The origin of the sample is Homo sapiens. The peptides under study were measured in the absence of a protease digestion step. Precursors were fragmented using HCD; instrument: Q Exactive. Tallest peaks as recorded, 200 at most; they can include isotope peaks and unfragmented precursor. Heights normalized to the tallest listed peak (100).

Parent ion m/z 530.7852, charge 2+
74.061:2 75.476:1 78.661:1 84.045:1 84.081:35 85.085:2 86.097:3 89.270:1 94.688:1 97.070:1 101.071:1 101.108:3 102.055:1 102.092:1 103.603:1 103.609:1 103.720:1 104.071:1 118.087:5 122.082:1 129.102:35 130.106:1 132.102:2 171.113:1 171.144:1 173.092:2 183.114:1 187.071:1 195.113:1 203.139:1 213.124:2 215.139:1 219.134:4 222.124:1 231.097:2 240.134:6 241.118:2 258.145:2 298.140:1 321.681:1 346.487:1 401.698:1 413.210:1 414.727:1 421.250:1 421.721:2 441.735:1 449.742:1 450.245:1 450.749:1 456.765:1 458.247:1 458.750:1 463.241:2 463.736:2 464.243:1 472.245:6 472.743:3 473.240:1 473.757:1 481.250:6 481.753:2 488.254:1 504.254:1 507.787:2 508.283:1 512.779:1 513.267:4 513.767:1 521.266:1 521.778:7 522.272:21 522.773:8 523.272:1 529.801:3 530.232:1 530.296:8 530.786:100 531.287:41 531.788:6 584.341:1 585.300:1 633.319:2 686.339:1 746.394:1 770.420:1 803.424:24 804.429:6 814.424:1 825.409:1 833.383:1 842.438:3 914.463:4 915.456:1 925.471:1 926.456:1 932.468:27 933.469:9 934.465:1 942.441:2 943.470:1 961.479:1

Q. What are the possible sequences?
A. KEGIREETV - almost certain, 99%

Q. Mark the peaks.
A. 74.061 imm. T; 84.045 imm. E-H2O; 84.081 imm. K-NH3; 85.085 imm. K-NH3+i; 86.097 imm. L/I; 101.108 a1; 102.055 imm. E; 118.087 y1; 171.113 internal GI; 187.071 internal EG; 219.134 y2; 231.097 internal ET; 240.134 b2-H2O; 241.118 b2-NH3; 258.145 b2; 298.140 b3-NH3; 413.210 b7-NH3²⁺; 421.721 b7²⁺; 463.241 b8-H2O²⁺; 463.736 b8-NH3²⁺; 472.245 b8²⁺; 472.743 b8²⁺+i; 473.240 b8²⁺+2i; 521.778 parent-H2O²⁺; 522.272 parent-NH3²⁺; 522.773 parent-NH3²⁺+i; 523.272 parent-NH3²⁺+2i; 530.786 parent²⁺; 531.287 parent²⁺+i; 531.788 parent²⁺+2i; 633.319 y5; 746.394 y6; 803.424 y7; 804.429 y7+i; 825.409 b7-NH3; 842.438 b7; 914.463 y8-H2O; 925.471 b8-H2O; 926.456 b8-NH3; 932.468 y8; 933.469 y8+i; 934.465 y8+2i

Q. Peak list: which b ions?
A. b2, b7 and b8.